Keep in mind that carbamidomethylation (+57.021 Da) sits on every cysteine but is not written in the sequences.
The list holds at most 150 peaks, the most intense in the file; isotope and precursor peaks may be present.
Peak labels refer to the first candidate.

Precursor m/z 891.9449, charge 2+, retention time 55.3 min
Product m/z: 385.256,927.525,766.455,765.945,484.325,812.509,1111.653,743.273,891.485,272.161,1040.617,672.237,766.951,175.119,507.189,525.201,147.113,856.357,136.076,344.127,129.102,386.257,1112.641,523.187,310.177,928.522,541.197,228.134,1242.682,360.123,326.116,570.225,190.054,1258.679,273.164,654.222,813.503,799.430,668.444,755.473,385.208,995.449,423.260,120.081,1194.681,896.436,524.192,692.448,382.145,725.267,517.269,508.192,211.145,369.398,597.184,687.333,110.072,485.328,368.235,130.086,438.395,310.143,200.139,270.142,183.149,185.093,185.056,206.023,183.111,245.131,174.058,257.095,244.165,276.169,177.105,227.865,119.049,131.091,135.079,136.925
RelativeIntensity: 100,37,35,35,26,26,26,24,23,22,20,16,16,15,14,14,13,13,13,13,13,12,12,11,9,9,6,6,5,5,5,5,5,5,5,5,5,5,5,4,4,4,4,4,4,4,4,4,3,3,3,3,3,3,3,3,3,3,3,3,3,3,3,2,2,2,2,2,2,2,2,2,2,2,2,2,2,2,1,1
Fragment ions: y1 (175.119); y3 (385.256); y4 (484.325); y6 (668.444); y7 (755.473); y9 (927.525); y10 (1040.617); y11 (1111.653); y12 (1258.679); b1 (174.058); b4 (525.201); b5 (672.237); b6 (743.273); b7 (856.357); y12-64 (1194.681); b2-18 (257.095); b3-18 (344.127); b4-18 (507.189); b5-18 (654.222); b6-18 (725.267); int. PL-28 (183.149); int. PL (211.145); int. SAL (272.161); int. YM(ox)A (382.145); Y immonium (136.076); int. SAL M+1 (273.164); y3 M+1 (386.257); y4 M+1 (485.328); b4-18 M+1 (508.192); y9 M+1 (928.522)
ID: (ac)-MTSYM(ox)AIDGSALVPLR
Estimated probability: 60%
Alternative assignments: (ac)-M(ox)TSYMAIDGSALVPLR, 40%

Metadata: Sampled organism(s): Homo sapiens. Protein cleavage by trypsin. The method of fragmentation was HCD.